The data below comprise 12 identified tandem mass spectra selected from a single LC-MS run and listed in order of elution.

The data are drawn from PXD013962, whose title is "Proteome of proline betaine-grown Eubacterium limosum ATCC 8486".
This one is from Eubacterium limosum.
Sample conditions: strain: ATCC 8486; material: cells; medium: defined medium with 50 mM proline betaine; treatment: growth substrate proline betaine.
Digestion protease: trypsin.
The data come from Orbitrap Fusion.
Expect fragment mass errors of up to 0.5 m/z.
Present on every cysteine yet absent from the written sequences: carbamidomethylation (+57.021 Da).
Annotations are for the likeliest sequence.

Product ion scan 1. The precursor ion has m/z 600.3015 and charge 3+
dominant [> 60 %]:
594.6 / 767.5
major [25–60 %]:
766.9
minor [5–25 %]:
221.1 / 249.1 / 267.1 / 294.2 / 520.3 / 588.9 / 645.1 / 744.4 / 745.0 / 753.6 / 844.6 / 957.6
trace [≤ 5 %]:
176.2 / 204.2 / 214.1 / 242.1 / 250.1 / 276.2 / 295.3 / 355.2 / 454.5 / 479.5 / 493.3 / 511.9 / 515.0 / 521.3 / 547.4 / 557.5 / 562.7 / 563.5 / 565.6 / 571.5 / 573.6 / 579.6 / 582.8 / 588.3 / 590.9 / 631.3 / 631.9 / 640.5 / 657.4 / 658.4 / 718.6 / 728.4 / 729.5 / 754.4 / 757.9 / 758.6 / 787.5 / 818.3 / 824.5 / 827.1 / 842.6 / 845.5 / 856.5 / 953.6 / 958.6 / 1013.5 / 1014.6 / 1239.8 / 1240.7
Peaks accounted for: 594.6 is p-H2O+++ | 766.9 is y13++ | 249.1 is b2-H2O | 753.6 is b13++ | 744.4 is b13-H2O++ | 294.2 is y2 | 267.1 is b2 | 520.3 is y4 | 957.6 is y8 | 645.1 is y11++ | 511.9 is y13+++ | 571.5 is y10++ | 515.0 is y9++ | 718.6 is y12++ | 657.4 is y5 | 958.6 is y8 13C | 557.5 is y14+++ | 728.4 is y6 | 521.3 is y4 13C | 729.5 is y6 13C | 856.5 is y7
Top candidate: EHPFFIATQAHPEFK [99%]
Modified residues: none
Chemical formula: C86H119N21O22
Theoretical neutral mass: 1797.8839 Da
Cleavages seen: 12 of 14
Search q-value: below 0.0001
Order taken from the database: P12-E13, F14-K15

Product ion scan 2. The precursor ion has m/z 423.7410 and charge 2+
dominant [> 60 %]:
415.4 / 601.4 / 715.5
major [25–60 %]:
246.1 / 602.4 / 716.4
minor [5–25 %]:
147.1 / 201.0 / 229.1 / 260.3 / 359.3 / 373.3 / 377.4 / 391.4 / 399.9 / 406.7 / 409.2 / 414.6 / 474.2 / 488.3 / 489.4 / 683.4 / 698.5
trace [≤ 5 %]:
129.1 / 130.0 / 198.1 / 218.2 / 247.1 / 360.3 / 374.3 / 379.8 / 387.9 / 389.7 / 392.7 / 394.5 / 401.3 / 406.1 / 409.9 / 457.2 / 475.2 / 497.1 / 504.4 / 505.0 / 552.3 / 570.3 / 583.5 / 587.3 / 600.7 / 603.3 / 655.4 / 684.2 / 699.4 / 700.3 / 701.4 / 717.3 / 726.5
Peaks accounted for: 601.4 is y5 | 715.5 is y6 | 246.1 is b2 | 716.4 is y6 13C | 602.4 is y5 13C | 488.3 is y4 | 373.3 is y3 | 229.1 is b2-NH3 | 359.3 is b3 | 147.1 is y1 | 260.3 is y2 | 683.4 is b6-NH3 | 489.4 is y4 13C | 474.2 is b4 | 700.3 is b6 | 587.3 is b5 | 570.3 is b5-NH3 | 130.0 is y1-NH3 | 457.2 is b4-NH3 | 684.2 is b6-NH3 13C | 475.2 is b4 13C | 360.3 is b3 13C | 701.4 is b6 13C | 374.3 is y3 13C
Top candidate: MNLDILK [99%]
Modified residues: none
Chemical formula: C37H67N9O11S
Theoretical neutral mass: 845.4681 Da
Cleavages seen: 6 of 6
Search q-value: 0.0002
Order taken from the database: none

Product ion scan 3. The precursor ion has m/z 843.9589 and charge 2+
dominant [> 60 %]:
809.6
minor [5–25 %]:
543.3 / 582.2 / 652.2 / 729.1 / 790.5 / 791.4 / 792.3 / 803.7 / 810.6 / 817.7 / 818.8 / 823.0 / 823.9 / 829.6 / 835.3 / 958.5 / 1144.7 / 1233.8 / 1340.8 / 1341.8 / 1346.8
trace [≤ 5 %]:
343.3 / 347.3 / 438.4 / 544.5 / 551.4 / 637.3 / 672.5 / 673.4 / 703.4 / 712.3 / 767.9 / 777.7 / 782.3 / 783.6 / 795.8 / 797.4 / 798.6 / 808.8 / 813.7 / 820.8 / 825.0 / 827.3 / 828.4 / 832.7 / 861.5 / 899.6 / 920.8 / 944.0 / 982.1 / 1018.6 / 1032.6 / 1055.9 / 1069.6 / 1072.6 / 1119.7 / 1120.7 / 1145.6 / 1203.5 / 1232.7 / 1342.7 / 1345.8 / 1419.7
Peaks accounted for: 543.3 is y5 | 1144.7 is b12 | 1340.8 is b14 | 1341.8 is b14 13C | 672.5 is y6 | 1032.6 is y10 | 1232.7 is y12 | 1145.6 is b12 13C | 347.3 is y3 | 1345.8 is y13 | 544.5 is y5 13C | 637.3 is b7-H2O | 551.4 is b6-NH3
Top candidate: NAGVLLSGM[+15.9949]VGEPVSIK [99%]
Modified residues: oxidation on M9
Chemical formula: C73H127N19O24S
Theoretical neutral mass: 1685.9022 Da
Cleavages seen: 6 of 16
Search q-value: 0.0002
Order taken from the database: N1-V4, L6-S7, G8-G11, P13-V14, S15-K17

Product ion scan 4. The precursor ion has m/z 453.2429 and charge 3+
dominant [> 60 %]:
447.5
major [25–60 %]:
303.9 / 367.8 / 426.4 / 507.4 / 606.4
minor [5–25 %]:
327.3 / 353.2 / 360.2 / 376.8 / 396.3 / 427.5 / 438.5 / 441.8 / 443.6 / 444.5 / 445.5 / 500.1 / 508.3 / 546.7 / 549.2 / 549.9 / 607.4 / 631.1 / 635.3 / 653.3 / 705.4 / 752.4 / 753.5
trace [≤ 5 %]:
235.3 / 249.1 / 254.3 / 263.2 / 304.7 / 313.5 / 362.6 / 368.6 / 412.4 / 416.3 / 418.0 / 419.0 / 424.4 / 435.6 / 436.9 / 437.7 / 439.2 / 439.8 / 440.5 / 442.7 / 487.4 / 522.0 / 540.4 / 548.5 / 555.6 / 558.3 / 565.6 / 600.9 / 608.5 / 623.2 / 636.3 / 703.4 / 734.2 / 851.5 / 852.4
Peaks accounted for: 447.5 is p-H2O+++ | 426.4 is b8++ | 303.9 is y5++ | 507.4 is y4 | 367.8 is b7-H2O++ | 606.4 is y5 | 752.4 is b7 | 607.4 is y5 13C | 500.1 is b9++ | 508.3 is y4 13C | 376.8 is b7++ | 360.2 is y3 | 753.5 is b7 13C | 653.3 is b6 | 851.5 is b8 | 249.1 is b2 | 852.4 is b8 13C
Top candidate: TFGYPSVVFVNK [99%]
Modified residues: none
Chemical formula: C66H96N14O17
Theoretical neutral mass: 1356.7078 Da
Cleavages seen: 5 of 11
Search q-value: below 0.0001
Order taken from the database: T1-F2, G3-S6, V10-K12

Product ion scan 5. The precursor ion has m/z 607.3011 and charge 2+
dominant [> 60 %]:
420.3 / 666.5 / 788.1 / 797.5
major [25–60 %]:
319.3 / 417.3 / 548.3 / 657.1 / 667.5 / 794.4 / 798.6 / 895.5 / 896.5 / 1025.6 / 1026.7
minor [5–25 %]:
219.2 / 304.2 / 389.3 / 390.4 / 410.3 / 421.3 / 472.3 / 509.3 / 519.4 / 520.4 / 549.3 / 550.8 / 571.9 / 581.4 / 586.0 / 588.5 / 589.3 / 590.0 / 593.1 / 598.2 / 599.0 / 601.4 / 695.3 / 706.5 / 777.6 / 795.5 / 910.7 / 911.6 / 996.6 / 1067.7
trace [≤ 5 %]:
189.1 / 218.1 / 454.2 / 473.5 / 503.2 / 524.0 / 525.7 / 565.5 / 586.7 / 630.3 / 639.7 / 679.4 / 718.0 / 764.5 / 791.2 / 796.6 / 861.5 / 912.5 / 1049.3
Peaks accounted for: 797.5 is y7 | 666.5 is y6 | 420.3 is y4 | 1025.6 is y9 | 319.3 is y3 | 798.6 is y7 13C | 548.3 is b5 | 895.5 is b8 | 794.4 is b7 | 417.3 is b4 | 1026.7 is y9 13C | 667.5 is y6 13C | 519.4 is y5 | 910.7 is y8 | 695.3 is b6 | 795.5 is b7 13C | 598.2 is p-H2O++ | 304.2 is b3 | 389.3 is a4 | 421.3 is y4 13C | 549.3 is b5 13C | 996.6 is b9 | 911.6 is y8 13C | 189.1 is b2 | 218.1 is y2
Top candidate: GMDIMFVTTAK [99%]
Modified residues: none
Chemical formula: C53H88N12O16S2
Theoretical neutral mass: 1212.5883 Da
Cleavages seen: 8 of 10
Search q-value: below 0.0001
Order taken from the database: G1-M2, A10-K11

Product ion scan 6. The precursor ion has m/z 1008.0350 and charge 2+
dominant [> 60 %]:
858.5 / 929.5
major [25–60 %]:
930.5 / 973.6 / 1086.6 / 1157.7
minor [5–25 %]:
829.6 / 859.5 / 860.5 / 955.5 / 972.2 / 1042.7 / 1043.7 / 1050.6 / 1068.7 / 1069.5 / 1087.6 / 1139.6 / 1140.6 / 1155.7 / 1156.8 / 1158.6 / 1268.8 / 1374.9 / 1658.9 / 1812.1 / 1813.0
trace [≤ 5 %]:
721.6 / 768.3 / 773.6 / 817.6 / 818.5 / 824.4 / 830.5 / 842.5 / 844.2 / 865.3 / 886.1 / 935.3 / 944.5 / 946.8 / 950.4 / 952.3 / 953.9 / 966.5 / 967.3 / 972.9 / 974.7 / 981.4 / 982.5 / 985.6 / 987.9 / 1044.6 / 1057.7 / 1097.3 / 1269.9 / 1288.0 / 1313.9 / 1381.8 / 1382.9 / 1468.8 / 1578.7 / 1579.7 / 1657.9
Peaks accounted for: 929.5 is y10 | 858.5 is y9 | 1086.6 is b10 | 973.6 is b9 | 930.5 is y10 13C | 1157.7 is b11 | 1042.7 is y11 | 1155.7 is y12 | 1068.7 is b10-H2O | 1139.6 is b11-H2O | 1087.6 is b10 13C | 859.5 is y9 13C | 955.5 is b9-H2O | 1043.7 is y11 13C | 1158.6 is b11 13C | 1156.8 is y12 13C | 1812.1 is b18 | 1813.0 is b18 13C | 1268.8 is y13 | 974.7 is b9 13C | 842.5 is b8-H2O | 1269.9 is y13 13C
Top candidate: TSDQSDLLLIAPASANTIGK [90%]
Modified residues: none
Chemical formula: C86H147N23O32
Theoretical neutral mass: 2014.0582 Da
Cleavages seen: 6 of 19
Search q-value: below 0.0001
Order taken from the database: T1-L7, P12-I18, G19-K20

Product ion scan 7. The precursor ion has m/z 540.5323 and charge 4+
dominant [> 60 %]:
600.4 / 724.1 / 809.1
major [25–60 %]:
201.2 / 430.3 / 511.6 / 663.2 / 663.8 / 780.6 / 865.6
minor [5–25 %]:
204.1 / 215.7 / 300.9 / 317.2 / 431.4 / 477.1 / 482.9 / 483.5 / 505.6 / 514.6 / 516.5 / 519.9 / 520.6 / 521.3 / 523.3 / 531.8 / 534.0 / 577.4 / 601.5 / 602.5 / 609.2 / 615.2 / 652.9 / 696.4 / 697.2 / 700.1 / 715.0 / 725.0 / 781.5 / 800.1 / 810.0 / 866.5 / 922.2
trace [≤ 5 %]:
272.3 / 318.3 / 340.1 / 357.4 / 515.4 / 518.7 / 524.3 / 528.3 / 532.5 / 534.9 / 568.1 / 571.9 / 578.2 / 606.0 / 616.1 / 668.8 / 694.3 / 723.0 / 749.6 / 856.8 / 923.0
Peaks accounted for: 724.1 is b14++ | 809.1 is b16++ | 600.4 is y6 | 663.2 is y19+++ | 430.3 is y4 | 780.6 is b15++ | 865.6 is b17++ | 601.5 is y6 13C | 615.2 is b18+++ | 317.2 is y3 | 652.9 is b19+++ | 300.9 is y6++ | 431.4 is y4 13C | 715.0 is b14-H2O++ | 204.1 is y2 | 696.4 is y7-NH3
Top candidate: ATGDAADNHHVLEDIGILLGK [99%]
Modified residues: none
Chemical formula: C93H151N27O32
Theoretical neutral mass: 2158.1018 Da
Cleavages seen: 7 of 20
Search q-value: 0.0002
Order taken from the database: A1-T2, G3-D14, G20-K21

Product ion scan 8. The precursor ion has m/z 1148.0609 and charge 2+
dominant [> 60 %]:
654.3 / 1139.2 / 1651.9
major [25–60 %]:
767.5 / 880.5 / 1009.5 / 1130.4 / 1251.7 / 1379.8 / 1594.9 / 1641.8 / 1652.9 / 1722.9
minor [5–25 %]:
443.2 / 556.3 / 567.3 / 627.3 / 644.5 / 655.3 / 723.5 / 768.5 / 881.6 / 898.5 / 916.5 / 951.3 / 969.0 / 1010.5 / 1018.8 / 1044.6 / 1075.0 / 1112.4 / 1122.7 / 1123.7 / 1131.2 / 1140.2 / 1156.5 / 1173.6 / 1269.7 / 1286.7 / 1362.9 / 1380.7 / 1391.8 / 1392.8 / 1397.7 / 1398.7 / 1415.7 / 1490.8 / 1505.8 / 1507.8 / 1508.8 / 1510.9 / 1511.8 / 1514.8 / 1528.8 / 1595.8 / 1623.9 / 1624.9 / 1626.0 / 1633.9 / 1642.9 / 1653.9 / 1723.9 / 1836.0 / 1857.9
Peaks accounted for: 1651.9 is y14 | 654.3 is y5 | 1139.2 is p-H2O++ | 1722.9 is y15 | 880.5 is y7 | 1652.9 is y14 13C | 1641.8 is b15 | 1009.5 is y8 | 767.5 is y6 | 1379.8 is y11 | 1594.9 is y13 | 1251.7 is y10 | 1415.7 is b13 | 1122.7 is y9 | 1723.9 is y15 13C | 1511.8 is b14-NH3 | 1507.8 is y12 | 1528.8 is b14 | 1642.9 is b15 13C | 881.6 is y7 13C | 1398.7 is b13-NH3 | 1836.0 is y16 | 1380.7 is y11 13C | 627.3 is b6-NH3 | 1010.5 is y8 13C | 655.3 is y5 13C | 1286.7 is b12 | 1595.8 is y13 13C | 1508.8 is y12 13C | 1269.7 is b12-NH3 | 556.3 is b5-NH3 | 1397.7 is b13-H2O | 1123.7 is y9 13C | 1156.5 is b11-NH3 | 644.5 is b6 | 1623.9 is b15-H2O | 567.3 is y4 | 1018.8 is y18++ | 443.2 is b4-NH3 | 1633.9 is y14-H2O | 1044.6 is b10 | 916.5 is b9 | 1173.6 is b11 | 898.5 is b9-H2O | 1490.8 is y12-NH3 | 1857.9 is b17 | 768.5 is y6 13C
Top candidate: QMAELAGSQQELELLSEQYK [99%]
Modified residues: none
Chemical formula: C98H159N25O36S
Theoretical neutral mass: 2294.1100 Da
Cleavages seen: 15 of 19
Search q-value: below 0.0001
Order taken from the database: Q1-M2, A3-E4, Q18-K20

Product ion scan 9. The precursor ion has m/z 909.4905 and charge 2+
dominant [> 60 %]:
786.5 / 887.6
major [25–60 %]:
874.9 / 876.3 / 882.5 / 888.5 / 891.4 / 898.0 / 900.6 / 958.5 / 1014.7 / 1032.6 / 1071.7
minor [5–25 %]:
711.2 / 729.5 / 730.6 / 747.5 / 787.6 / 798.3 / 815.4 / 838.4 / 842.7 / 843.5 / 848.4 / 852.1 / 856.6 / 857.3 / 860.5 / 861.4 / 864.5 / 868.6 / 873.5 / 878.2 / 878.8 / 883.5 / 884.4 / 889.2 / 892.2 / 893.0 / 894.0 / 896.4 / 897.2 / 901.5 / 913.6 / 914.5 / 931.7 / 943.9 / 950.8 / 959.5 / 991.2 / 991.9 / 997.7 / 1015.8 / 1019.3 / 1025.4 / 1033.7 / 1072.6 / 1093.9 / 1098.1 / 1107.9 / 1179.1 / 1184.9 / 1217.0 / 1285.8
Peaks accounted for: 786.5 is y8 | 887.6 is y9 | 900.6 is p-H2O++ | 888.5 is y9 13C | 958.5 is y10 | 1014.7 is b10-H2O | 1071.7 is y11 | 1032.6 is b10 | 959.5 is y10 13C | 787.6 is y8 13C | 931.7 is b9 | 913.6 is b9-H2O | 1072.6 is y11 13C | 1015.8 is b10-H2O 13C | 729.5 is b7-H2O | 1285.8 is y13 | 860.5 is b8 | 1033.7 is b10 13C | 747.5 is b7
Top candidate: TGLNFTLLATPAEGLSGR [90%]
Modified residues: none
Chemical formula: C80H132N22O26
Theoretical neutral mass: 1816.9683 Da
Cleavages seen: 5 of 17
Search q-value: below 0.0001
Order taken from the database: T1-F5, T6-L7, P11-R18

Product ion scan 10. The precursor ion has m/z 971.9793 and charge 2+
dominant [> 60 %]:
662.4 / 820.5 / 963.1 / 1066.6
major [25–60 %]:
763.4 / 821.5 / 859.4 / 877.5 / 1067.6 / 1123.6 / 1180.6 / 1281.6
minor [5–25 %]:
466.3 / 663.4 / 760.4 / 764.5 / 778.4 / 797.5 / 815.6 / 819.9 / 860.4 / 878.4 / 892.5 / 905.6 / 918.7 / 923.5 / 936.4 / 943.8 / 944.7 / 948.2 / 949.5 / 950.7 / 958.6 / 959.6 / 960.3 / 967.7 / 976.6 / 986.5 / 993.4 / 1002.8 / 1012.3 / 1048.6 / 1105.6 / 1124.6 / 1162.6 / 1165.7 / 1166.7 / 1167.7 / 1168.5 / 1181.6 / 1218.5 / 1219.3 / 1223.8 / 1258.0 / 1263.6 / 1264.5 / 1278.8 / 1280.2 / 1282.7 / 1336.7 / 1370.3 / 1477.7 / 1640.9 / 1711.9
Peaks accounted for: 820.5 is y8 | 963.1 is p-H2O++ | 1066.6 is y10 | 662.4 is y6 | 1123.6 is b10 | 1281.6 is b12 | 763.4 is y7 | 859.4 is b8-H2O | 1180.6 is b11 | 1067.6 is y10 13C | 821.5 is y8 13C | 877.5 is b8 | 1105.6 is b10-H2O | 958.6 is b9-H2O | 760.4 is b7-H2O | 967.7 is y9 | 1263.6 is b12-H2O | 1124.6 is b10 13C | 1165.7 is y11 | 949.5 is y9-H2O | 764.5 is y7 13C | 878.4 is b8 13C | 466.3 is y4 | 663.4 is y6 13C | 778.4 is b7 | 1166.7 is y11 13C | 860.4 is b8-H2O 13C | 1048.6 is y10-H2O | 959.6 is b9-H2O 13C | 1477.7 is b14 | 1282.7 is b12 13C | 1640.9 is b15 | 1264.5 is b12-H2O 13C | 1711.9 is b16 | 1181.6 is b11 13C | 1162.6 is b11-H2O | 1278.8 is y12 | 976.6 is b9
Top candidate: SFEADDLVVFGTPVYAGR [99%]
Modified residues: none
Chemical formula: C89H131N21O28
Theoretical neutral mass: 1941.9472 Da
Cleavages seen: 10 of 17
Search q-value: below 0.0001
Order taken from the database: S1-D6, P13-V14, G17-R18

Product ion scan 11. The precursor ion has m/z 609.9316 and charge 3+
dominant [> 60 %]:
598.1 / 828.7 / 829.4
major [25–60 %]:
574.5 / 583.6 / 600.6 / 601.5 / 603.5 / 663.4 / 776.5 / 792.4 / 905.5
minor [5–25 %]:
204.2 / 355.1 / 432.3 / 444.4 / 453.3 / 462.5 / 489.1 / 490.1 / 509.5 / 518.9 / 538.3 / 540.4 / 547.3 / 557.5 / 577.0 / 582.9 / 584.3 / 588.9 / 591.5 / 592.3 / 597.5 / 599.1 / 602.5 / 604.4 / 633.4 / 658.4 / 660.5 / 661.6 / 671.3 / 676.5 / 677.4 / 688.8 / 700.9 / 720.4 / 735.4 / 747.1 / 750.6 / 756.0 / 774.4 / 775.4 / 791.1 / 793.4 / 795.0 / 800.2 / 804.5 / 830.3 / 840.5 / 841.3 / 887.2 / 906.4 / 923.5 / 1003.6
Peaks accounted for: 574.5 is b10-H2O++ | 663.4 is y6 | 792.4 is y7 | 905.5 is b8 | 592.3 is y5 | 518.9 is y9++ or b9++ | 453.3 is b8++ or y8-H2O++ | 677.4 is b6 | 462.5 is y8++ | 204.2 is y2 | 923.5 is y8 | 906.4 is b8 13C | 793.4 is y7 13C | 432.3 is y4
Top candidate: M[+15.9949]DSDLVDIMEACIDGK [90%]; or MDSDLVDIM[+15.9949]EACIDGK [5%]
Modified residues: oxidation on M1
Chemical formula: C73H122N18O30S3
Theoretical neutral mass: 1826.7736 Da
Cleavages seen: 7 of 15
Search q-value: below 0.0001
Order taken from the database: M1-V6, D7-I8, I13-D14, G15-K16

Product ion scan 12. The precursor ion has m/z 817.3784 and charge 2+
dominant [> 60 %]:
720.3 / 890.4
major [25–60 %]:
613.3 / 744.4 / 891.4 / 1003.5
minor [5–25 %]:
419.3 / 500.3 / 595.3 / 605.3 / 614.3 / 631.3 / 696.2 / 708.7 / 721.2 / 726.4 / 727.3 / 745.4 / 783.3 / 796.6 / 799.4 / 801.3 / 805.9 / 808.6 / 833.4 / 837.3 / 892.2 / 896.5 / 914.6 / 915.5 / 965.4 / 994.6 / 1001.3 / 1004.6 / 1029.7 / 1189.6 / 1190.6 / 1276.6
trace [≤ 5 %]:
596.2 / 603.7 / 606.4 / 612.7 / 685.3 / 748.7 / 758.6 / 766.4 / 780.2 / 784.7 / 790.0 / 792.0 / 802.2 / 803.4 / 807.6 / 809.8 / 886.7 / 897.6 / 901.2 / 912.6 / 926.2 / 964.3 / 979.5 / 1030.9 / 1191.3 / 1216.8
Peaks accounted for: 890.4 is y7 | 720.3 is y5 | 1003.5 is y8 | 891.4 is y7 13C | 744.4 is b6 | 613.3 is b5-H2O | 1189.6 is y9 | 726.4 is b6-H2O | 914.6 is b8 | 605.3 is y4 | 1004.6 is y8 13C | 896.5 is b8-H2O | 808.6 is p-H2O++ | 721.2 is y5 13C | 783.3 is b7-H2O | 745.4 is b6 13C | 833.4 is y6 | 595.3 is y9++ | 1190.6 is y9 13C | 631.3 is b5 | 1276.6 is y10 | 801.3 is b7 | 419.3 is y3 | 915.5 is b8 13C | 727.3 is b6-H2O 13C | 802.2 is b7 13C | 897.6 is b8-H2O 13C | 606.4 is y4 13C
Top candidate: EDLSWLGIDWEDR [99%]
Modified residues: none
Chemical formula: C73H104N18O25
Theoretical neutral mass: 1632.7420 Da
Cleavages seen: 8 of 12
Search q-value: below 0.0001
Order taken from the database: E1-L3, E11-R13